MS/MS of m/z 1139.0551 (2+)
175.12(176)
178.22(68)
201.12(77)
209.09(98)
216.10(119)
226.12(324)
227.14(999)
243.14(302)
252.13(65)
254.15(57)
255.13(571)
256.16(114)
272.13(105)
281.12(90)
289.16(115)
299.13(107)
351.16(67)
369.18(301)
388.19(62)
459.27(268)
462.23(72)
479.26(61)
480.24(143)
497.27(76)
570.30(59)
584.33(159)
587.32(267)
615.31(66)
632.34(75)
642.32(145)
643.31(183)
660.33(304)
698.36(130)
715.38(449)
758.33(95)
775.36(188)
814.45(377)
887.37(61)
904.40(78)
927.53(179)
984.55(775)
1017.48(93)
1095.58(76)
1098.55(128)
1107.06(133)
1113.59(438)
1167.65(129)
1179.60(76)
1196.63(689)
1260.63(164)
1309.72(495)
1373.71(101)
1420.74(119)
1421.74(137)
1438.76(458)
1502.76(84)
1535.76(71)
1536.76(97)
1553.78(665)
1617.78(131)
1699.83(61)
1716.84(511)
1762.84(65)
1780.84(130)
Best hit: [+26.0157]-DLNKYDELM[+15.9949]EGLVQQGINR (0.90)
Matched intensity: 82%
Bond coverage: 16 of 18
Taxon: Flavobacterium johnsoniae
Neutral mass: 2276.096 Da
Fragment ions:
ion	m/z
y1	175.12
a2	227.14
internal-NK	243.14
b2	255.13
y2-NH3	272.13
y2	289.16
b3-H2O	351.16
b3	369.18
y4	459.27
b4-H2O	479.26
b4-NH3	480.24
b4	497.27
y5-NH3	570.30
y5	587.32
a5	632.34
b5-H2O	642.32
b5-NH3	643.31
b5	660.33
y6-NH3	698.36
y6	715.38
b6-NH3	758.33
b6	775.36
y7	814.45
b7-NH3	887.37
b7	904.40
y8	927.53
y9	984.55
b8	1017.48
y10-H2O	1095.58
prec-CH4SO 2+	1107.06
y10	1113.59
y11-CH4SO	1196.63
y11	1260.63
y12-CH4SO	1309.72
y12	1373.71
y13-CH4SO	1438.76
y13	1502.76
y14-CH4SO	1553.78
y14	1617.78
y15-CH4SO	1716.84
y15-H2O	1762.84
y15	1780.84

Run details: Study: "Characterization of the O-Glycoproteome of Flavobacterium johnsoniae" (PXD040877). The biological source of the sample is Flavobacterium johnsoniae UW101. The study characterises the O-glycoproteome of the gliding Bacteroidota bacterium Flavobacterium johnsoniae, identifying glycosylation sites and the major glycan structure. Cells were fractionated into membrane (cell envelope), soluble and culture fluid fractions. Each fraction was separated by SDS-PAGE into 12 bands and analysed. The sample: strain: UW101; material: soluble fraction; extract: SDS-PAGE gel bands, trypsin digest. Proteolytic enzyme: trypsin. Recorded on Orbitrap Fusion Lumos.